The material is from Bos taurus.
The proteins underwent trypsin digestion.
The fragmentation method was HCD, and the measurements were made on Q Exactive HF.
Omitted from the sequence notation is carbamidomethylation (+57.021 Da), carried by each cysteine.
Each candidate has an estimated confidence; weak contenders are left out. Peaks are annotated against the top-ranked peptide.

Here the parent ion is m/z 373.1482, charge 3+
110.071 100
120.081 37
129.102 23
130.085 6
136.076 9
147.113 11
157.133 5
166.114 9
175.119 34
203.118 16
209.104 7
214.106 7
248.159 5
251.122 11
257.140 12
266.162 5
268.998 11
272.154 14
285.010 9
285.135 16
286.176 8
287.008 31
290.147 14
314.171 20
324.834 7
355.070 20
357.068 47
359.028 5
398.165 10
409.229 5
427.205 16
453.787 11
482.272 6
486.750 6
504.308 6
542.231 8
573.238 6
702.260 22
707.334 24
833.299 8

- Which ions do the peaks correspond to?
  - 175.119: y1 +R
- 290.147: y2 +D
- 427.205: y3 +H
- 214.106: y3^2
- 542.231: y4 +D
- 702.260: y5 +C
- 833.299: y6 +M
- 285.135: b2 +HF
- 398.165: b3-H2O
- 257.140: a2
- 110.071: Imm-H
- 120.081: Imm-F

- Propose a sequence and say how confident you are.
  HFMCDHDR
ID confidence: confident, 99%